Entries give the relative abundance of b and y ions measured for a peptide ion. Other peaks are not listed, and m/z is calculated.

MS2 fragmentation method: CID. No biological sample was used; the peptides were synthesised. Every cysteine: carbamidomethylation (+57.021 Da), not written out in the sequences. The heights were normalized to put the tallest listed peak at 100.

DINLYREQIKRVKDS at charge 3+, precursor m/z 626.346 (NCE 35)
824.960 [100][y13^2] 573.301 [38][b9^2] 711.397 [35][y11^2] 767.939 [26][y12^2] 828.981 [16][b13^2]
604.341 [13][y5] 715.399 [12][b11^2] 551.814 [8][y9^2] 886.494 [8][b14^2] 343.161 [7][b3]
229.118 [5][b2] 732.436 [5][y6] 764.933 [5][b12^2] 904.452 [5][b7] 516.759 [4][b8^2]
845.520 [4][y7] 456.245 [3][b4] 1032.511 [3][b8] 448.240 [2][y4] 487.293 [2][y8^2]
619.309 [2][b5] 775.410 [2][b6] 1145.595 [2][b9] 349.172 [1][y3] 452.730 [1][b7^2]
881.502 [1][y14^2]

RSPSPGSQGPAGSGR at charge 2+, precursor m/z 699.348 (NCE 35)
1154.555 [100][y13] 1241.587 [78][y14] 970.470 [61][y11] 621.297 [51][y14^2] 428.225 [46][b4]
1022.501 [39][b11] 854.411 [37][b9] 873.417 [37][y10] 485.739 [34][y11^2] 669.331 [34][b7]
797.390 [32][b8] 577.781 [29][y13^2] 601.305 [29][y7] 244.140 [27][b2] 1057.502 [24][y12]
1223.576 [20][b14] 427.709 [17][b9^2] 525.278 [17][b5] 544.284 [17][y6] 399.199 [15][b8^2]
816.396 [10][y9] 376.194 [5][y4] 447.231 [5][y5] 511.754 [5][b11^2] 529.255 [5][y12^2]
540.265 [5][b12^2] 319.172 [2][y3] 729.364 [2][y8]

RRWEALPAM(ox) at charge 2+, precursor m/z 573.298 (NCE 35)
499.289 [100][b3] 334.143 [86][y3] 490.775 [86][b8^2] 812.453 [43][b6] 406.730 [29][b6^2]
628.331 [14][b4]

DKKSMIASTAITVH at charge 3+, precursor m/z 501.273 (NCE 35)
481.752 [100][b9^2] 469.277 [17][y4] 540.314 [15][y5] 728.394 [9][y7] 641.362 [8][y6]
387.713 [7][b7^2] 356.193 [6][y3] 517.271 [5][b10^2] 673.871 [5][b13^2] 774.418 [5][b7]
456.761 [4][y9^2] 629.845 [4][y12^2] 703.381 [4][b6] 156.077 [3][y1] 352.194 [3][b6^2]
364.701 [3][y7^2] 431.229 [3][b8^2] 573.813 [3][b11^2] 799.431 [3][y8] 321.184 [2][y6^2]
459.256 [2][b4] 861.450 [2][b8] 255.145 [1][y2] 590.297 [1][b5] 624.337 [1][b12^2]

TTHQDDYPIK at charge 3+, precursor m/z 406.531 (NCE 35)
357.250 [100][y3] 558.770 [77][y9^2] 349.641 [33][b6^2] 508.246 [33][y8^2] 520.313 [30][y4]
431.172 [26][b7^2] 479.699 [19][b8^2] 340.162 [18][b3] 179.128 [14][y3^2] 260.197 [14][y2]
698.274 [14][b6] 635.340 [11][y5] 147.113 [9][y1] 439.716 [9][y7^2] 292.127 [7][b5^2]
861.337 [7][b7] 130.602 [5][y2^2] 536.241 [5][b9^2] 203.103 [4][b2] 318.174 [4][y5^2]
234.614 [2][b4^2] 583.247 [2][b5]

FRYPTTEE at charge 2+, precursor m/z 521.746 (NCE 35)
895.431 [100][b7] 766.388 [64][b6] 448.211 [61][y7^2] 665.341 [41][b5] 739.314 [41][y6]
304.177 [36][b2] 467.240 [31][b3] 576.251 [25][y5] 378.151 [17][y3] 277.103 [13][y2]
148.060 [6][y1] 479.198 [5][y4] 564.293 [5][b4] 383.698 [3][b6^2]

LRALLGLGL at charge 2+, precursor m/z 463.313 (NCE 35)
454.314 [100][b4] 737.503 [100][b7] 397.766 [49][b8^2] 189.123 [46][y2] 794.525 [34][b8]
567.398 [32][b5] 359.229 [29][y4] 369.255 [19][b7^2] 624.419 [14][b6] 472.313 [11][y5]
302.207 [9][y3] 341.230 [8][b3] 406.771 [5][y8^2] 312.713 [3][b6^2] 132.102 [2][y1]
270.192 [2][b2] 585.397 [2][y6]

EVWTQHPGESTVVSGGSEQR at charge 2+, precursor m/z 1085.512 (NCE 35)
1389.661 [100][y14] 971.456 [22][y18^2] 781.363 [21][b6] 720.327 [19][y7] 819.396 [16][y8]
1526.719 [16][y15] 763.863 [14][y15^2] 1064.480 [14][b9] 1106.544 [14][y11] 878.416 [11][b7]
1450.696 [9][b13] 1019.512 [8][y10] 1020.990 [7][y19^2] 1292.608 [6][y13] 633.295 [5][y6]
869.905 [5][b17^2] 918.464 [5][y9] 1351.628 [5][b12] 1235.586 [4][y12] 516.245 [3][b4]
519.252 [3][y4] 626.783 [3][b11^2] 827.893 [3][y16^2] 998.456 [3][b19^2] 1867.846 [3][b18]
644.304 [2][b5] 695.334 [2][y14^2] 935.437 [2][b8] 1151.512 [2][b10] 1594.750 [2][b15]
725.852 [1][b13^2] 797.878 [1][b15^2] 1537.728 [1][b14] 1654.778 [1][y16] 1755.826 [1][y17]

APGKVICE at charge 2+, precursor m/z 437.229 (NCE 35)
401.710 [100][y7^2] 705.360 [27][y6] 566.366 [21][b6] 308.091 [19][y2] 363.702 [14][b7^2]
726.397 [11][b7] 169.097 [5][b2] 421.175 [5][y3] 148.060 [4][y1] 354.214 [4][b4]
453.282 [3][b5] 802.413 [3][y7] 283.687 [2][b6^2] 353.184 [1][y6^2] 520.244 [1][y4]

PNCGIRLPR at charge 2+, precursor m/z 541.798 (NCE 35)
811.424 [100][b7] 385.256 [75][y3] 698.340 [73][b6] 493.272 [67][y8^2] 272.172 [63][y2]
436.250 [60][y7^2] 908.477 [54][b8] 212.103 [52][b2] 175.119 [44][y1] 372.134 [37][b3]
711.462 [25][y6] 429.155 [23][b4] 349.674 [15][b6^2] 356.235 [15][y6^2] 454.742 [15][b8^2]
871.493 [10][y7] 271.182 [8][y4^2] 406.216 [8][b7^2] 327.724 [6][y5^2] 654.441 [6][y5]
985.536 [4][y8]